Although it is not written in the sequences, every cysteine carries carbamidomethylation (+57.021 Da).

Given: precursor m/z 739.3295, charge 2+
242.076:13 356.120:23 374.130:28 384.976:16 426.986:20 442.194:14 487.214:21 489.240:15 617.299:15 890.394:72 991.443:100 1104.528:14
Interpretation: DGSNITGSEQEANR - highly likely
Modified residues: none
Calculated monoisotopic mass: 1476.6441 Da
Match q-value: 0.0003
Ions assigned:
489.240  y4
617.299  y5
890.394  y8
991.443  y9
1104.528  y10
374.130  b4
487.214  b5
242.076  b3-H2O
356.120  b4-H2O

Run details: Metaproteomic analysis of biological traces recovered from historical garments to identify proteins from humans, microbes and other organisms. Thirteen textile samples were analysed. Sample conditions: material: biological traces on historical clothing; extract: SDS-PAGE single band, trypsin digest. Digest: trypsin. The measurements were made on Orbitrap Astral.